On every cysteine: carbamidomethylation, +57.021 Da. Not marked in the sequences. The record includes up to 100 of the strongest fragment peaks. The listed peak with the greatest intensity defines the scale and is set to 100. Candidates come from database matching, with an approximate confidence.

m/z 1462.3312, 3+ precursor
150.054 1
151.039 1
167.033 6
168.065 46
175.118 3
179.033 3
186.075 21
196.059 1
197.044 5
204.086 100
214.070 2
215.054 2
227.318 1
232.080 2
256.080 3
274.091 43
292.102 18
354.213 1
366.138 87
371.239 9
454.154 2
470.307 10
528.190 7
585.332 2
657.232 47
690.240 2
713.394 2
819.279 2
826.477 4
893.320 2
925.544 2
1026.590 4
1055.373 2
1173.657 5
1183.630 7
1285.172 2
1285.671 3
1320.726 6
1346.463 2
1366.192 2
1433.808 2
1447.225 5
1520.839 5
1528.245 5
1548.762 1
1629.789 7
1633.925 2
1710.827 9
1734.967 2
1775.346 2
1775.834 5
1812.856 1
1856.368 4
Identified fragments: y1 (175.118); y3 (371.239); y4 (470.307); y5 (585.332); y6 (713.394); y7 (826.477); y8 (925.544); y9 (1026.590); y10 (1173.657); y11 (1320.726); y12 (1433.808); y13 (1520.839); y14 (1633.925); y15 (1734.967); y3-NH3 (354.213); ox HexNAc-2H2O (168.065); ox HexNAc-H2O (186.075); ox HexNAc (204.086); ox NeuAc-H2O (274.091); ox NeuAc (292.102); ox HexHexNAc (366.138); ox Hex2HexNAc (528.190); ox HexHexNAcNeuAc (657.232); Y1++ (1183.630); Y2++ (1285.172); Y3++ (1366.192); Y4++ (1447.225); Y5++ (1528.245); Y2++ M+1 (1285.671)
Likeliest peptide: VSNQTLSLFFTVLQDVPVR, glycosylated (about 2222 Da of glycan, composition uncertain) (0.90)
Measured neutral mass: 4383.972 Da

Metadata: Sample conditions: material: plasma. Protease for the digest: trypsin. The spectra were recorded with HCD fragmentation.